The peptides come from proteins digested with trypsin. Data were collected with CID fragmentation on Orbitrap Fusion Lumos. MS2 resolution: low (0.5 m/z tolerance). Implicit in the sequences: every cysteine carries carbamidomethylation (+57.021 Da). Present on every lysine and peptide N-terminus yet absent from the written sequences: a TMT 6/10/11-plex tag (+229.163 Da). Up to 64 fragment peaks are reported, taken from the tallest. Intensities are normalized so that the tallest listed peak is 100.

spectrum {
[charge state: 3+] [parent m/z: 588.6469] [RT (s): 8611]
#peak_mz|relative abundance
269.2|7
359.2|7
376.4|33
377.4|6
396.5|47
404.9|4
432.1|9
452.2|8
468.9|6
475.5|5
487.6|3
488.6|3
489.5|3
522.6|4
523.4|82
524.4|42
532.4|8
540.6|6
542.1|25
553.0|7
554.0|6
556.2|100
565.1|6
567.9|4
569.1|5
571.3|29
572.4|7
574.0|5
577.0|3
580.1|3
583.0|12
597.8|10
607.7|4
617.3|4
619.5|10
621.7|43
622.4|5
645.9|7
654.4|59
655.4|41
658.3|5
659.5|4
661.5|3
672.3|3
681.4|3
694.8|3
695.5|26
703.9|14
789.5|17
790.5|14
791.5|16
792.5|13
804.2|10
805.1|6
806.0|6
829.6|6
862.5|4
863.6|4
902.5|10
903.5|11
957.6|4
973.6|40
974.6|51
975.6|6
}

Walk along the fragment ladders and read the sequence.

Precursor record: m/z 588.6469 | charge 3+ | neutral mass 1762.919 Da.

Start at 19.018 (water plus a proton) and follow the y series from the C-terminus:
y1 376.4: +357.4 = K(+229.16)
y2 523.4: +147.0 = F
y3 654.4: +131.0 = M
y4 791.5: +137.1 = H
y5 862.5: +71.0 = A
Last y ion to whole peptide (MH+): 901.4 = residues not identified by this step

b series, N-terminal residue first, counted from a proton (1.007):
b1 359.2: +358.2 = E with the terminal +229.16
b3 571.3: +212.1 = maybe D + P, or L/I + V; order not shown
b4 658.3: +87.0 = S
b5 789.5: +131.2 = M
b6 902.5: +113.0 = L/I
b7 973.6: +71.1 = A

What the steps support is E<212.1>SMLAHMFK; they leave the rest open. Any L could be I.

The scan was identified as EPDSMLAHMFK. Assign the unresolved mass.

PD weighs 212.080, for the gap of 212.1.
Total: 1762.915 Da calculated, 1762.919 Da from the precursor.

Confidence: very high
Explained peaks: b1 = 359.2; y1 = 376.4; y1 13C = 377.4; y4^2+ = 396.5; y5^2+ = 432.1; b6^2+ = 452.2; y2 = 523.4; b8^2+ = 556.2; b3 = 571.3; b3 13C = 572.4; precursor-H2O^3+ = 583.0; y8^2+ = 597.8; b9^2+ = 621.7; y3 = 654.4; b4 = 658.3; b5 = 789.5; y4 = 791.5; y5 = 862.5; b6 = 902.5; b7 = 973.6